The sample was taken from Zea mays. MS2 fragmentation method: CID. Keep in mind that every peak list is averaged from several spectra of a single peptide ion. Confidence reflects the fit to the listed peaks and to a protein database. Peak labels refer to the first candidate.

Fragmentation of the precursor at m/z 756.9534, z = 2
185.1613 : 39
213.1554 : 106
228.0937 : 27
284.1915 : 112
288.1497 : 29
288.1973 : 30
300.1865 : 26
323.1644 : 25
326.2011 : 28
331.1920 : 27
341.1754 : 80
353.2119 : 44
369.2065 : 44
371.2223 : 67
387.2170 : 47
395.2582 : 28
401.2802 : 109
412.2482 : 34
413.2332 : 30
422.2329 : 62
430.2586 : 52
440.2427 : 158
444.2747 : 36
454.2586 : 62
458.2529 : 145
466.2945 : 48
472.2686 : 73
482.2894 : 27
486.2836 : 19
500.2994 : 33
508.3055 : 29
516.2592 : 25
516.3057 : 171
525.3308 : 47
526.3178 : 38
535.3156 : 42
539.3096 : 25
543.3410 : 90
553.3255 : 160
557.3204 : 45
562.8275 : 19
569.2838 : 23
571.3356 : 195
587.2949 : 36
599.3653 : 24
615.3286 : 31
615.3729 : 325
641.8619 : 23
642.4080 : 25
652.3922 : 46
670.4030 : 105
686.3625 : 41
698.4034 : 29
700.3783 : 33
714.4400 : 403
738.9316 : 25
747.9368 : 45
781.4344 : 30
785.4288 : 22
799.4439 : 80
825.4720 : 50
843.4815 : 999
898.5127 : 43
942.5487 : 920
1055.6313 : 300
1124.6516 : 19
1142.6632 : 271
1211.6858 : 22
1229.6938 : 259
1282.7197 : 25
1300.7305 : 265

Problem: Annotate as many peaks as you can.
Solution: 288.1973 is y2 +IR | 401.2802 is y3 +I | 516.3057 is y4 +D | 615.3729 is y5 +V | 714.4400 is y6 +V | 843.4815 is y7 +E | 942.5487 is y8 +V | 1055.6313 is y9 +L | 1142.6632 is y10 +S | 1229.6938 is y11 +S | 1300.7305 is y12 +A | 213.1554 is b2 +VL | 284.1915 is b3 +A | 371.2223 is b4 +S | 458.2529 is b5 +S | 571.3356 is b6 +L | 670.4030 is b7 +V | 799.4439 is b8 +E | 898.5127 is b9 +V | 825.4720 is y7-H2O | 413.2332 is y7-H2O++ | 1124.6516 is y10-H2O | 562.8275 is y10-H2O++ | 1211.6858 is y11-H2O | 1282.7197 is y12-H2O | 641.8619 is y12-H2O++ | 698.4034 is y13-H2O++ | 353.2119 is b4-H2O | 440.2427 is b5-H2O | 553.3255 is b6-H2O | 652.3922 is b7-H2O | 781.4344 is b8-H2O | 185.1613 is a2 | 430.2586 is a5 | 543.3410 is a6 | 642.4080 is a7 | 747.9368 is parent-H2O++ | 288.1497 is SSL internal | 300.1865 is SLV internal | 387.2170 is SSLV internal

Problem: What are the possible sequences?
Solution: VLASSLVEVVDIIR
Probability correct: 99%

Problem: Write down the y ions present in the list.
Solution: y2, y3, y4, y5, y6, y7, y8, y9, y10, y11 and y12.

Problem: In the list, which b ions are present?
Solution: b2, b3, b4, b5, b6, b7, b8 and b9.

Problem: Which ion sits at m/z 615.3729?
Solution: At m/z 615.3729 the ion is y5, which denotes the last 5 residues (VDIIR), charge 1+.